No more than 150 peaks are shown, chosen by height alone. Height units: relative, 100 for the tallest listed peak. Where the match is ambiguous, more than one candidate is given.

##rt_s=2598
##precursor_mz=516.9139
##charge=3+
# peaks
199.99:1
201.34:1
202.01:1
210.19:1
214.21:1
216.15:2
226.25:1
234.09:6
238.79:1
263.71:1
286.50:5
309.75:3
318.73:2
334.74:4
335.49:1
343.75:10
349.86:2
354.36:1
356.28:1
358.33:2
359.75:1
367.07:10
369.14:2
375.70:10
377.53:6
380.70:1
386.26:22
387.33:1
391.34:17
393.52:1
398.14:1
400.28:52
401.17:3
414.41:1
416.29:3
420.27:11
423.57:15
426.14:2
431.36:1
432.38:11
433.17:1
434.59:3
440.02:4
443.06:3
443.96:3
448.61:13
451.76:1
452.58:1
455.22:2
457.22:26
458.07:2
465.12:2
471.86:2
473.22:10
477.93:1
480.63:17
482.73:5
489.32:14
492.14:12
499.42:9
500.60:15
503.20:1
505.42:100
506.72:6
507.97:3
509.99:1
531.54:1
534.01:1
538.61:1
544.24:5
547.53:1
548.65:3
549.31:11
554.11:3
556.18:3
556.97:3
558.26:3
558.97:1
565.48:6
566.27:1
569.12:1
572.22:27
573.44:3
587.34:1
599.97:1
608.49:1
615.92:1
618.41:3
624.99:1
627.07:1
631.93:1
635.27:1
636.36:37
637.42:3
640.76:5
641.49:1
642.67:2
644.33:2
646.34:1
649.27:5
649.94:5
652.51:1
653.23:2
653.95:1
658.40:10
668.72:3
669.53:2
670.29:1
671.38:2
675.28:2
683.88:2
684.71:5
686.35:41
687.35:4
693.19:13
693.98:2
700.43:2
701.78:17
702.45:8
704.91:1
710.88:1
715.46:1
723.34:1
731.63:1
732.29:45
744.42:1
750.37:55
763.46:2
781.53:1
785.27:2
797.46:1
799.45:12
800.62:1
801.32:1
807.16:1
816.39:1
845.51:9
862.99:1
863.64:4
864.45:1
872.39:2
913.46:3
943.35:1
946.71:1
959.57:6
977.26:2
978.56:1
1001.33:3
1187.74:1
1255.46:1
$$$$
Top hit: KN(deam)GN(deam)GVNLNSEWSK
Chance of being right: 98%
Modifications: deamidation on N2 and deamidation on N4 | Precursor error: -1.1 ppm | Matched intensity: 49% | Cleavages seen: 9 of 13 | Protein: Uncharacterized protein (NPIL_72661, A0A8X6MMH5) | Protein positions: 885-898 | Precursor neutral mass: 1547.720 Da
Explained peaks:
234.09: y2
420.27: y3
549.31: y4
636.36: y5
318.73: y5^2
750.37: y6
375.70: y6^2
432.38: y7^2
489.32: y8^2
416.29: b4
473.22: b5
572.22: b6
686.35: b7
343.75: b7^2
799.45: b8
400.28: b8^2
913.46: b9
457.22: b9^2
500.60: b10^2
565.48: b11^2
658.40: b12^2
618.41: y5-H2O
644.33: y12-H2O^2
334.74: b7-H2O^2
391.34: b8-H2O^2
693.19: b13-H2O^2 or b13-NH3^2
701.78: b13^2 or y13-H2O^2
637.42: y5+i
687.35: b7+i
800.62: b8+i

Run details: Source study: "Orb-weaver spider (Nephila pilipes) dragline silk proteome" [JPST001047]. This sample is of Nephila pilipes origin. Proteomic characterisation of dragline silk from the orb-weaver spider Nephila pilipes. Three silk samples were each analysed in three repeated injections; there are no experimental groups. Conditions of this sample: material: dragline silk. The protease here was trypsin. Run on LTQ Orbitrap. Fragment tolerance: 0.5 m/z.